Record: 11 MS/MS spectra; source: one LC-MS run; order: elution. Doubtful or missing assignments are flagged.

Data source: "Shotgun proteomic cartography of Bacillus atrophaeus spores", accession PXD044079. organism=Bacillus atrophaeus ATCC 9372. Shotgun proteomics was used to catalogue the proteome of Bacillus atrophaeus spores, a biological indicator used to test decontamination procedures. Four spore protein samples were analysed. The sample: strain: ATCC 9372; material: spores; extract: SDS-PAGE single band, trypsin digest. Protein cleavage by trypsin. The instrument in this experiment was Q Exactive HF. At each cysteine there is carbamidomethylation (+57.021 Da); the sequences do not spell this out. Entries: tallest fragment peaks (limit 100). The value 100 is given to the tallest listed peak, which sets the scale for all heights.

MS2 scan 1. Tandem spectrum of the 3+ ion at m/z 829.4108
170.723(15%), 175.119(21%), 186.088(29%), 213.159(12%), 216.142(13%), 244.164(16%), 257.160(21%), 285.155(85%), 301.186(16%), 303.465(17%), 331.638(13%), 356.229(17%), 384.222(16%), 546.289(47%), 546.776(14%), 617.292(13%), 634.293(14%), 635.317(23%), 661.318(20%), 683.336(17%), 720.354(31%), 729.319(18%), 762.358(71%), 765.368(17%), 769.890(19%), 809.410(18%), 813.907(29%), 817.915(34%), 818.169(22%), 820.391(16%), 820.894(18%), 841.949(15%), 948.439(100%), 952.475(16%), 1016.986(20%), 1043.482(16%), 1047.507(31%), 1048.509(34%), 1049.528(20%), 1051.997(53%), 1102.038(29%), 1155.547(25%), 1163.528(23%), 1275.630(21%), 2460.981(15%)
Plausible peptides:
- VGQVANYDKLTLDVWTDGSTGPK and a sodium ion in place of a proton (+21.982 Da), position not fixed by the fragments - 40%
- other - 60%
Interpreted peaks:
244.16 y2
301.19 y3
546.29 y6
661.32 y7
762.36 y8
948.44 y9
1047.51 y10
1275.63 y12
1052.00 y19 2+
285.16 b3
384.22 b4
720.35 b13 2+
769.89 b14 2+
1043.48 y19-NH3 2+
546.78 b10-H2O 2+
257.16 a3
356.23 a4
186.09 internal GQ
1048.51 y10 isotope

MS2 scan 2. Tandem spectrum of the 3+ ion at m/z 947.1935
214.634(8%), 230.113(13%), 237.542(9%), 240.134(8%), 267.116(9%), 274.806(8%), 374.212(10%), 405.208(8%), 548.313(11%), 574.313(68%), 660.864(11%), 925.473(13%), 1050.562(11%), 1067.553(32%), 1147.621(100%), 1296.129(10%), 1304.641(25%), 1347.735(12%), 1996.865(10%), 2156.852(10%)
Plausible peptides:
- VEVQTDKGPIPGVVASIPPHLLTDAQR picked at isotope +2 - 60%
- other - 40%
Interpreted peaks:
374.21 y3
1050.56 y9
1147.62 y10
574.31 y10 2+
1347.74 y12
1067.55 b10
660.86 b13 2+
230.11 internal QT

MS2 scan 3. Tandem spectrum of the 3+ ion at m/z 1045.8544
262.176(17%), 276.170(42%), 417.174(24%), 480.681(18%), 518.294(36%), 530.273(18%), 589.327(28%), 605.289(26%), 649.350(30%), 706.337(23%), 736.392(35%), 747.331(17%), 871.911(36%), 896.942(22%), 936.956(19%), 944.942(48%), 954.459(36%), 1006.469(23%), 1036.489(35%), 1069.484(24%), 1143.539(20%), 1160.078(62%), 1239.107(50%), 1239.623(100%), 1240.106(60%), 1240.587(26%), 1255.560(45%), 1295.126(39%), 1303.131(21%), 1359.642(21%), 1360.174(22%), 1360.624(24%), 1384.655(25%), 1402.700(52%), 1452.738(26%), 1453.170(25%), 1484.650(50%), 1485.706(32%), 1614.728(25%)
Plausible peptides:
- VMGELQSAGGAASNMVTKPFLHQMPEYLK picked at isotope +1 - 90%
Mods: none; Bond coverage: 7 of 28
Interpreted peaks:
649.35 y5
1402.70 y11
1160.08 y21 2+
1239.11 y23 2+
1303.13 y24 2+
1452.74 y27 2+
417.17 b4
530.27 b5
1255.56 b14-H2O
1485.71 b16-H2O
1036.49 b21-H2O 2+

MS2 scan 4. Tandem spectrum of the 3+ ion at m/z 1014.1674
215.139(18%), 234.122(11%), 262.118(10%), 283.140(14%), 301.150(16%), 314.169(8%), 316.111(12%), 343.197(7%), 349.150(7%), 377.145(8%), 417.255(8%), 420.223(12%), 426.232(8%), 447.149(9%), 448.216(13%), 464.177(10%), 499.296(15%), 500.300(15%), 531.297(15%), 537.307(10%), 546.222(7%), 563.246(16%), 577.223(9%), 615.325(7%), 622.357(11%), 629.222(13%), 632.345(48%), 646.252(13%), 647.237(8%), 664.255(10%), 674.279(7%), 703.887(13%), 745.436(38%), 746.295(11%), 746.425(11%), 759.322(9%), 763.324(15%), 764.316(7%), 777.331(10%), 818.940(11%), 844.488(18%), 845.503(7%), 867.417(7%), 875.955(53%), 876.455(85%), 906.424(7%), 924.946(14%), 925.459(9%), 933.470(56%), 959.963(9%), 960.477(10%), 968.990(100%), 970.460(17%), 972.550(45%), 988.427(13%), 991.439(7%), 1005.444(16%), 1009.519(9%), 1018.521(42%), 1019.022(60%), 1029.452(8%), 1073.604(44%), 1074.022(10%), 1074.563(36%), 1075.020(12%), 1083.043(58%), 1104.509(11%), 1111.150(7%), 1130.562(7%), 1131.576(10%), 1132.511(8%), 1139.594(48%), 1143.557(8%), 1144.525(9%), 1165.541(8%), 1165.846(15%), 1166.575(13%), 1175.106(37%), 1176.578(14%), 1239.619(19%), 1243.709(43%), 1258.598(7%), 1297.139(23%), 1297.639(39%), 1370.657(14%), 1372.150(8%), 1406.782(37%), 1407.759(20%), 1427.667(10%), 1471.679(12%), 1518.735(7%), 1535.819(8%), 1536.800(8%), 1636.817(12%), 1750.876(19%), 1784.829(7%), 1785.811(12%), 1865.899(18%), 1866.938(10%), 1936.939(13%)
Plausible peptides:
- VSNFDEALEVAN(+0.98)NTEYGLTGAVITNNRK - 90%
- VSNFDEALEVANN(+0.98)TEYGLTGAVITNNRK - 5%
Mods: deamidation on N12; Bond coverage: 21 of 27
Interpreted peaks for the first candidate:
417.26 y3
531.30 y4
632.35 y5
745.44 y6
844.49 y7
972.55 y9
1073.60 y10
537.31 y10 2+
1243.71 y12
622.36 y12 2+
1406.78 y13
703.89 y13 2+
1535.82 y14
818.94 y15 2+
1750.88 y16
875.96 y16 2+
1865.90 y17
933.47 y17 2+
1936.94 y18
968.99 y18 2+
1018.52 y19 2+
1083.04 y20 2+
1139.59 y21 2+
1175.11 y22 2+
1239.62 y23 2+
1297.14 y24 2+
1370.66 y25 2+
301.15 b3
448.22 b4
563.25 b5
763.32 b7
1005.44 b9
1104.51 b10
615.33 y5-NH3
924.95 y17-NH3 2+
960.48 y18-NH3 2+
1009.52 y19-H2O 2+
1074.02 y20-H2O 2+
1130.56 y21-H2O 2+
1166.58 y22-NH3 2+
283.14 b3-H2O
546.22 b5-NH3
674.28 b6-H2O
746.30 b7-NH3
988.43 b9-NH3
420.22 a4
215.14 internal LT
234.12 internal NF-CO
262.12 internal NF
314.17 internal EAL
316.11 internal DEA
343.20 internal LTGA
349.15 internal SNF
377.15 internal NFD
464.18 internal SNFD
876.46 y16 2+ isotope
1019.02 y19 2+ isotope
1297.64 y24 2+ isotope

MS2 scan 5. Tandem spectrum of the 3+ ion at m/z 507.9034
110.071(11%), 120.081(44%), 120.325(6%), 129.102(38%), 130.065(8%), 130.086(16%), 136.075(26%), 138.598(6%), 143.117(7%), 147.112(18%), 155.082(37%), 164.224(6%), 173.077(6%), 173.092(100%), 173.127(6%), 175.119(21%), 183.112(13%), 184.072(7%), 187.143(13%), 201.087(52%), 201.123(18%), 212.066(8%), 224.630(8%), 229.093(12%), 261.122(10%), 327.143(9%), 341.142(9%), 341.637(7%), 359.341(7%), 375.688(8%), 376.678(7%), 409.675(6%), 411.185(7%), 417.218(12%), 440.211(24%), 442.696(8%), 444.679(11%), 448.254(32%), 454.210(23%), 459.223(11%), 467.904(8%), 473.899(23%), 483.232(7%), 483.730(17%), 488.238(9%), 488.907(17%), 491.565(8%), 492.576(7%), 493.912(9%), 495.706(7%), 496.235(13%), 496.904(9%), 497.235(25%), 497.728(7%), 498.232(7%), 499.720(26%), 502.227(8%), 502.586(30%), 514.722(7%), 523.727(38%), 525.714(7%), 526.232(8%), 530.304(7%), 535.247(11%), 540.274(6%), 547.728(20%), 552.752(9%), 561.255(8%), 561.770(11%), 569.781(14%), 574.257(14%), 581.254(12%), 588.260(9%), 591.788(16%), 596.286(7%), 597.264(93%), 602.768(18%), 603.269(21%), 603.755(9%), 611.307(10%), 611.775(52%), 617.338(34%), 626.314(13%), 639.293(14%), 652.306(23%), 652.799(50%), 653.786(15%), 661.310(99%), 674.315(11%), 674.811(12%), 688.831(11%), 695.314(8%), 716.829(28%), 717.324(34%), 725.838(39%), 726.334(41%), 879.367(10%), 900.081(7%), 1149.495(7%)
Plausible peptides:
- AEVTIEVMYPGFK with a calcium ion in place of two protons (+37.947 Da) (unlocalised) - 90%
Interpreted peaks:
147.11 y1
448.25 y4
224.63 y4 2+
561.26 y9 2+
611.78 y10 2+
661.31 y11 2+
725.84 y12 2+
201.09 b2
129.10 y1-H2O
130.09 y1-NH3
495.71 y8-H2O 2+
602.77 y10-H2O 2+
603.27 y10-NH3 2+
652.31 y11-H2O 2+
652.80 y11-NH3 2+
716.83 y12-H2O 2+
717.32 y12-NH3 2+
173.09 a2
502.23 p-NH3 3+
120.08 imm F
136.08 imm Y
726.33 y12 2+ isotope

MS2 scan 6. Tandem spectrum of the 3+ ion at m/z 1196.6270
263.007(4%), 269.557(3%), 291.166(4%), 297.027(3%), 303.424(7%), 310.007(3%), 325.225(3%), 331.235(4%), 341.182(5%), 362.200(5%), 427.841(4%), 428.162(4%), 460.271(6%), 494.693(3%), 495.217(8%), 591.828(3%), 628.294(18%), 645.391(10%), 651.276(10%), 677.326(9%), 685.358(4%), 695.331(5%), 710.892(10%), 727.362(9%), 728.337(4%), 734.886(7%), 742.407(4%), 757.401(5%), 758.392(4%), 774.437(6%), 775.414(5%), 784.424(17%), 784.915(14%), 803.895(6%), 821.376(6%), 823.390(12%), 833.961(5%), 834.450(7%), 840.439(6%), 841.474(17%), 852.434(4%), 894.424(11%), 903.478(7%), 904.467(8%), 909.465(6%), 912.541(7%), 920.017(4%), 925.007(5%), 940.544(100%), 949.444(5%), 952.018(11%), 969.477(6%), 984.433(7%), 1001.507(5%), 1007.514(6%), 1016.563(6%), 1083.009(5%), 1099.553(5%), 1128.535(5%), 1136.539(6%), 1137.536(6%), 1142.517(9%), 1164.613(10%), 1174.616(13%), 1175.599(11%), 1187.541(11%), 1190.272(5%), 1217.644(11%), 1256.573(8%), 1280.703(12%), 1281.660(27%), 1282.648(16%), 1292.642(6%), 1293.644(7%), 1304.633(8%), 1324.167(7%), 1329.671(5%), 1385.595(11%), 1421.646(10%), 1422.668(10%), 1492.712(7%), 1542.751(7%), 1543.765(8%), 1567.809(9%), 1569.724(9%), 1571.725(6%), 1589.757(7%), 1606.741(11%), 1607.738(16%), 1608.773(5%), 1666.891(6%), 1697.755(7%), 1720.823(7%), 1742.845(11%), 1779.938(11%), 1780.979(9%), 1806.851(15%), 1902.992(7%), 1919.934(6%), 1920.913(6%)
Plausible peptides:
- LREITEVVPGSVSAEVISLNAEEM(+15.99)IEEGKELAK picked at isotope +2 - 85%
- LREITEVVPGSVSAEVISLN(+0.98)AEEM(+15.99)IEEGKELAK picked at isotope +1 - 10%
Mods: oxidation on M24; Bond coverage: 16 of 32
Interpreted peaks for the first candidate:
331.24 y3
460.27 y4
645.39 y6
774.44 y7
903.48 y8
1016.56 y9
1292.64 y11
1492.71 y13
1606.74 y14
803.90 y14 2+
1806.85 y16
1919.93 y17
742.41 b6
841.47 b7
940.54 b8
1280.70 b12
1567.81 b15
784.42 b15 2+
1666.89 b16
833.96 b16 2+
757.40 y7-NH3
1542.75 y14-CH4SO
1589.76 y14-NH3
1001.51 y18-NH3 2+
1164.61 b11-NH3
710.89 b14-H2O 2+
775.41 b15-H2O 2+
925.01 b18-H2O 2+
1174.62 p-CH4SO 3+
1190.27 p-NH3 3+
341.18 internal VPGS
1293.64 y11 isotope
1543.77 y14-CH4SO isotope
1607.74 y14 isotope

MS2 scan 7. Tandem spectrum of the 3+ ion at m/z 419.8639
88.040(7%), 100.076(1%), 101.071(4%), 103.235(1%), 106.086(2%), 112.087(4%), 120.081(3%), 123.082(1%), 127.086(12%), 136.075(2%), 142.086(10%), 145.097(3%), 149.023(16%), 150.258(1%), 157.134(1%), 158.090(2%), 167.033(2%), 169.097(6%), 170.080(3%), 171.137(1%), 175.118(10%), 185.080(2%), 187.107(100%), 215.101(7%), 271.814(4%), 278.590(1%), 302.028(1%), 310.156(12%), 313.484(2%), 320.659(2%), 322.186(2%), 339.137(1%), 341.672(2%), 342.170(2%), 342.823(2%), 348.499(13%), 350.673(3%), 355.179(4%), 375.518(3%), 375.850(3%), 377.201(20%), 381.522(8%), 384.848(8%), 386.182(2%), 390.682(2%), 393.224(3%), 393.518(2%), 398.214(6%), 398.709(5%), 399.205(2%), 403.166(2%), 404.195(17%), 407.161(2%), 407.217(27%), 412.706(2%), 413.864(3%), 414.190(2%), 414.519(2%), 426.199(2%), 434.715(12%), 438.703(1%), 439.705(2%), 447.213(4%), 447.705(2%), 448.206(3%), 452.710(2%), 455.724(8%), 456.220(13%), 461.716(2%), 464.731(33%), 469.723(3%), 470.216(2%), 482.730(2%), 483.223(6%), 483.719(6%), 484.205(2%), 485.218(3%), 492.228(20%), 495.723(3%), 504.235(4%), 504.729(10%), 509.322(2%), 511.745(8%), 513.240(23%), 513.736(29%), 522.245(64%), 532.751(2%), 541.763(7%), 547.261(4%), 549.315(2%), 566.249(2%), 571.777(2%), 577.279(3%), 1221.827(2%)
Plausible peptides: no reliable match

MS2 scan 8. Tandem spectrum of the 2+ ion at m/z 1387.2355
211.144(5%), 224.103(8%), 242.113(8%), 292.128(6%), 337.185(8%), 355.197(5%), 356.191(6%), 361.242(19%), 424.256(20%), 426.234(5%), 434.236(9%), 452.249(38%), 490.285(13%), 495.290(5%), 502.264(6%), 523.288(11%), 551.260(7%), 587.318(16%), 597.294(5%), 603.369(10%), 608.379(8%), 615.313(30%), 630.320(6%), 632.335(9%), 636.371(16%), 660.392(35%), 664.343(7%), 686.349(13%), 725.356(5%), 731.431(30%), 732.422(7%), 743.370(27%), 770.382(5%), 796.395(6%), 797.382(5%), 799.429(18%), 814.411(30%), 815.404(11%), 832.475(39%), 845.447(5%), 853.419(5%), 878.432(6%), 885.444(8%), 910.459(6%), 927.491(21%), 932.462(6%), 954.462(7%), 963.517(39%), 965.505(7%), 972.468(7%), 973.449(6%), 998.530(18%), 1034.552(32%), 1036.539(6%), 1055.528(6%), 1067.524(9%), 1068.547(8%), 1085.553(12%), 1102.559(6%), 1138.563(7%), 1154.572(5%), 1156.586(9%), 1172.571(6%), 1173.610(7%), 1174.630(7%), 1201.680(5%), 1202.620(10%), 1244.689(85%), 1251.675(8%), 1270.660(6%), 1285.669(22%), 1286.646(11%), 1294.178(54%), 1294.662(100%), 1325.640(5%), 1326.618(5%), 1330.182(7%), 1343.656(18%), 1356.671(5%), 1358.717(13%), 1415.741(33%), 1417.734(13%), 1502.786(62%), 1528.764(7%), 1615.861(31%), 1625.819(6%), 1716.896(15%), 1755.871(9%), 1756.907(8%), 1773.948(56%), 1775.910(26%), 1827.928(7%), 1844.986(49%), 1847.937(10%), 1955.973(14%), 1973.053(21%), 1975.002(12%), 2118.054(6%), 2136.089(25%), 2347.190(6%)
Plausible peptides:
- IAPSGPIYQAGTLSGNPLAMTAGLETLK picked at isotope +2 - 99%
Mods: none; Bond coverage: 21 of 27
Interpreted peaks:
361.24 y3
490.29 y4
603.37 y5
660.39 y6
731.43 y7
832.48 y8
963.52 y9
1034.55 y10
1244.69 y12
1358.72 y13
1415.74 y14
1502.79 y15
1615.86 y16
1716.90 y17
1773.95 y18
1844.99 y19
1973.05 y20
2136.09 y21
1068.55 y21 2+
1173.61 y23 2+
1294.18 y26 2+
426.23 b5
523.29 b6
636.37 b7
799.43 b8
927.49 b9
998.53 b10
1156.59 b12
743.37 y15-NH3 2+
1756.91 y18-NH3
1827.93 y19-NH3
1955.97 y20-NH3
2118.05 y21-H2O
1285.67 y26-NH3 2+
910.46 b9-NH3
1251.68 b13-H2O
495.29 a6
608.38 a7
211.14 internal PI
224.10 internal PSG-H2O
242.11 internal PSG
292.13 internal YQ
355.20 internal SGPI
452.25 internal PSGPI
502.26 internal PIYQ
615.31 internal PSGPIY
630.32 internal PIYQAG

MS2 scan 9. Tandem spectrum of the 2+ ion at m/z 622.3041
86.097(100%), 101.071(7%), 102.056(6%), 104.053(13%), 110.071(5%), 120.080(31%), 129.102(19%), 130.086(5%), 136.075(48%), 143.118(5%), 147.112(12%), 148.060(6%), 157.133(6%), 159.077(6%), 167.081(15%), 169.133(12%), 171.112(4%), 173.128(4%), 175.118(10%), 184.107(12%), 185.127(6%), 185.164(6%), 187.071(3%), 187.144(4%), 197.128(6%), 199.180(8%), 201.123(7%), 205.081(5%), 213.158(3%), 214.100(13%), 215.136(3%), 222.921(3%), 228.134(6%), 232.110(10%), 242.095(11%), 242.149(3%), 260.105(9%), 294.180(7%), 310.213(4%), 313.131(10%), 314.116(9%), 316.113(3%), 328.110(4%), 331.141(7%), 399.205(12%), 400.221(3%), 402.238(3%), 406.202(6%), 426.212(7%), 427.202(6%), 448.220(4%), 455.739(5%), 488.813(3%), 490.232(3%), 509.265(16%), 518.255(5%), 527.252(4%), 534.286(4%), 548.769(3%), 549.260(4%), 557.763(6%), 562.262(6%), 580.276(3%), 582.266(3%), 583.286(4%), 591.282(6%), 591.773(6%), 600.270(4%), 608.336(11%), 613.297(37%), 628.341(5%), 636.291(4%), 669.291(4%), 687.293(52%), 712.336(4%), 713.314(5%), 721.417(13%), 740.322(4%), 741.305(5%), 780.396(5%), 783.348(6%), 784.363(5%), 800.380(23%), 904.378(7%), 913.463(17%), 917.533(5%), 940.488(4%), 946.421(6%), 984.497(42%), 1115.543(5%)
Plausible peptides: unassigned

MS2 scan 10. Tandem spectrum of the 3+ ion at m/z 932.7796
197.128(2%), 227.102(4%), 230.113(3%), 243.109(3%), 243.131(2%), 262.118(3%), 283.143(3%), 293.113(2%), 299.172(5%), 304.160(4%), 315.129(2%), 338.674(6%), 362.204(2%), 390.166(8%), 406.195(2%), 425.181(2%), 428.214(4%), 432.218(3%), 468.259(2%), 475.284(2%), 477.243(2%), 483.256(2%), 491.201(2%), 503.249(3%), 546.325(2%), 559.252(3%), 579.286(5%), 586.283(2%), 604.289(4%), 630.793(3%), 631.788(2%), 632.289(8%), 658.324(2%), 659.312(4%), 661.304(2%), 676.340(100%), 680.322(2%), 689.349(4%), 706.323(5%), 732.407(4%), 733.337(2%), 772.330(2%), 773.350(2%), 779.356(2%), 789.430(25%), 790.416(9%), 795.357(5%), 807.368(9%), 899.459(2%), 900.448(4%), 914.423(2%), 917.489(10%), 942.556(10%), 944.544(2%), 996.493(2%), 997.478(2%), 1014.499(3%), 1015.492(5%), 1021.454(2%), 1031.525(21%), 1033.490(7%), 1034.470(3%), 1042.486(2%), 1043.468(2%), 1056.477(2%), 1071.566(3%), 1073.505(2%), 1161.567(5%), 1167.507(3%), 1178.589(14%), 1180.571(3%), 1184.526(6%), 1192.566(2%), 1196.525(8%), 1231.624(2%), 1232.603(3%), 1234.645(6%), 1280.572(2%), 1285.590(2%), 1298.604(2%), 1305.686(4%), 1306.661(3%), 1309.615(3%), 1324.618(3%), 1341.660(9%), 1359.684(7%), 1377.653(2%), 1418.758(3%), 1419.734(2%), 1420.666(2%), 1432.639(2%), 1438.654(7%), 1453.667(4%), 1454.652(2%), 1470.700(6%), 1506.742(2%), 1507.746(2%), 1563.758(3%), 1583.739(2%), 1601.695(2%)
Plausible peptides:
- LGQEMFTP(+15.99)EYIEYFNQLPFQER picked at isotope +1 - 85%
- other - 15%
Mods: oxidation on P8; Bond coverage: 15 of 21
Interpreted peaks:
304.16 y2
432.22 y3
579.29 y4
676.34 y5
338.67 y5 2+
789.43 y6
917.49 y7
1031.53 y8
1178.59 y9
1341.66 y10
1470.70 y11
299.17 b3
428.21 b4
559.25 b5
706.32 b6
807.37 b7
1454.65 b12
658.32 y5-H2O
659.31 y5-NH3
899.46 y7-H2O
900.45 y7-NH3
1014.50 y8-NH3
1161.57 y9-NH3
1324.62 y10-NH3
1453.67 y11-NH3
243.11 internal NQ
243.13 internal IE
262.12 internal FN
293.11 internal EY
315.13 internal GQE
406.20 internal EYI
425.18 internal YFN

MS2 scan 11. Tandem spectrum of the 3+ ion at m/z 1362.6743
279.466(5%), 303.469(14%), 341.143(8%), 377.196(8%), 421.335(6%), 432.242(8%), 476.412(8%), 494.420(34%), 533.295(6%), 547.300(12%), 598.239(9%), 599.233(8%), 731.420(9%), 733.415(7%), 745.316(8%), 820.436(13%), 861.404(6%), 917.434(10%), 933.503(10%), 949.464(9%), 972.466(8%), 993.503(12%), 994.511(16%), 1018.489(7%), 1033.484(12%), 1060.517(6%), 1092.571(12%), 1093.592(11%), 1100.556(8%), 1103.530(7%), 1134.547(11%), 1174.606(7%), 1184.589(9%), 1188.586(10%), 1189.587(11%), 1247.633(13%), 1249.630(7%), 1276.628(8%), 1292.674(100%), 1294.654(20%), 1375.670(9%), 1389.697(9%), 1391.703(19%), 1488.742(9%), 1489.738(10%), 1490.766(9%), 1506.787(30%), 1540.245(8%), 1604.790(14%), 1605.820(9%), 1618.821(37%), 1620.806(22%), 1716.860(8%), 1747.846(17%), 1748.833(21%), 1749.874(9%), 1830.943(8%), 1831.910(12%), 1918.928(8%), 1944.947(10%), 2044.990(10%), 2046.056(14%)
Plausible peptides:
- SVEDNAFLLQAISGVDKMDATSAN(+0.98)VDVPDFLSSLTGDIK picked at isotope +2 - 75%
- SVEDNAFLLQAISGVDKMDATSANVDVPDFLSSLTGDIK picked at isotope +3 - 5%
- SVEDNAFLLQ(+0.98)AISGVDKMDATSANVDVPDFLSSLTGDIK picked at isotope +2 - 5%
Interpreted peaks for the first candidate:
432.24 y4
533.30 y5
733.42 y7
820.44 y8
933.50 y9
1292.67 y12
1506.79 y14
1605.82 y15
1604.79 y31 2+
1188.59 b11
1918.93 b18
1103.53 b21 2+
1488.74 y14-H2O
1489.74 y14-NH3
598.24 b6-H2O
599.23 b6-NH3
745.32 b7-H2O
972.47 b9-NH3
1189.59 b11 isotope